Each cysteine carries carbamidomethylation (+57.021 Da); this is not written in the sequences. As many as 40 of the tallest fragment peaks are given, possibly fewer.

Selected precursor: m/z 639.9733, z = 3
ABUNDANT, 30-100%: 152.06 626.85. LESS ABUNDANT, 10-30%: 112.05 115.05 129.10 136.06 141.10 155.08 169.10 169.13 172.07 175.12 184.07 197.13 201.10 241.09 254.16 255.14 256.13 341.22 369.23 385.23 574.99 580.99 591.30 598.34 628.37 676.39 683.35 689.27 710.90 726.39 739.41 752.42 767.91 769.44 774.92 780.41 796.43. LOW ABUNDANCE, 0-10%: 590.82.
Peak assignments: y12(2+) (626.85); y1 (175.12); y16-98(2+) (767.91); y15-98(2+) (739.41); y6 (769.44); y6-17 (752.42); y17-98(2+) (796.43); y11(2+) (598.34); b2 (115.05); y6(2+) (385.23); y13(2+) (676.39); y14-98(2+) (710.90); b3 (172.07)
Best match: GGGGGGGS(ph)VGGANALPLNNRR [near certain, 99%]
Elemental formula: C73H125N30O29P
Precursor error: +0.7 ppm
Explained intensity: 42%
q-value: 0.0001
Source protein: ATP-dependent RNA helicase dbp2 (drh-1, Q7SBC6)
Residues: 541-561
Protein's organism: Neurospora crassa
Neutral mass: 1916.898 Da

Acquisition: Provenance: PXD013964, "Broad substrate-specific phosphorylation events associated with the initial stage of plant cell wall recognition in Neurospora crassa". The sample was prepared from Neurospora crassa. Sample details: strain: FGSC 2489; genotype: wild type; medium: Vogel's salts, pre-grown on 2% sucrose; treatment: D-galacturonic acid + L-rhamnose; dose: 1 mM each; time: 2 minute; extract: IMAC phosphopeptide enrichment. The peptides result from digestion with trypsin. Instrument of acquisition: Q Exactive.